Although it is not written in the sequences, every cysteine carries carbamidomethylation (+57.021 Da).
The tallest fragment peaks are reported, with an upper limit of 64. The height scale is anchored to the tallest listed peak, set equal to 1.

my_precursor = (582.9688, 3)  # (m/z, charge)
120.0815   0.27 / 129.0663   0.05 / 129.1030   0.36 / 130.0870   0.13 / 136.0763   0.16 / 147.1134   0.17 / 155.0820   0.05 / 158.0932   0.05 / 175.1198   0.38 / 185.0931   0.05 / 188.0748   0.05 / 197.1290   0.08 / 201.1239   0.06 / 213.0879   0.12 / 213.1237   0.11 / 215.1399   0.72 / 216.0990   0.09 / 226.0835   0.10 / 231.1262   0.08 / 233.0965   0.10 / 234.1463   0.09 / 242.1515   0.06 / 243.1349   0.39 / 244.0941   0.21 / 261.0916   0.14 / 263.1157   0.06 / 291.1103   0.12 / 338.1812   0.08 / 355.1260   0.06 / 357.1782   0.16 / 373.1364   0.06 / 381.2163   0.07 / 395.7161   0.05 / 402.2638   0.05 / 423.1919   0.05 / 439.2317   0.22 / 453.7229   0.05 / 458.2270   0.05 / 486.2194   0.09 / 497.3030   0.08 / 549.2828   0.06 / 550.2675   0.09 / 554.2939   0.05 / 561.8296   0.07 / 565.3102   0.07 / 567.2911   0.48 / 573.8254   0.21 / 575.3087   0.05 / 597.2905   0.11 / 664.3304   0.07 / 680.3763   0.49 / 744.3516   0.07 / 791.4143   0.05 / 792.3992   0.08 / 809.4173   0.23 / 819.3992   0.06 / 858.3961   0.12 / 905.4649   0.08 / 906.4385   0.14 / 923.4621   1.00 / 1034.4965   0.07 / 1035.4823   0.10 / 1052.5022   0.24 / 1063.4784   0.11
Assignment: none found
Precursor neutral mass: 1745.885 Da

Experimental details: In terms of species, the sample is from Homo sapiens. The digestion used trypsin. Spectra were acquired by HCD fragmentation; the instrument was Q Exactive.